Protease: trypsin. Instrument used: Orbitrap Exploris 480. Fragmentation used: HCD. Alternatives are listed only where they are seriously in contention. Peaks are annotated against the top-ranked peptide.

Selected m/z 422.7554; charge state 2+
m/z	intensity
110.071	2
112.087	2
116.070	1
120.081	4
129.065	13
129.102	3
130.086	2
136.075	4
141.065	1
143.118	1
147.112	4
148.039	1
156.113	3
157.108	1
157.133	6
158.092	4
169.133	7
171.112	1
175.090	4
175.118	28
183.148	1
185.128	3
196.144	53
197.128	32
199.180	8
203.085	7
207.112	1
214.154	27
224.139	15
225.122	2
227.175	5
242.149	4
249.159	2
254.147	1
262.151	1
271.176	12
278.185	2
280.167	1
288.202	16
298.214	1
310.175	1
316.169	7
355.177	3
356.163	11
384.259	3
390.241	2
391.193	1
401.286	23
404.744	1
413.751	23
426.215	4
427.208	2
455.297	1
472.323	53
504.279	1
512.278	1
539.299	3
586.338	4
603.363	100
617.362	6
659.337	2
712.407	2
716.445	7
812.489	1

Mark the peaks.
imm R-17 at 112.087, y1-18 at 157.108, AI-28 internal at 157.133, y1-17 at 158.092, MA-28 internal at 175.090, y1 at 175.118, AI internal at 185.128, IL-28 internal at 199.180, MA internal at 203.085, a2 at 214.154, b2-18 at 224.139, b2-17 at 225.122, IL internal at 227.175, b2 at 242.149, y2-17 at 271.176, y2 at 288.202, AIL internal at 298.214, IMA internal at 316.169, b3-18 at 355.177, b3-17 at 356.163, y3-17 at 384.259, y3 at 401.286, precursor-18^2 at 413.751, b4-18 at 426.215, y4-17 at 455.297, y4 at 472.323, b5-18 at 539.299, y5-17 at 586.338, y5 at 603.363, y6 at 716.445

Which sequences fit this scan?
QIMAILR
P(correct): 99%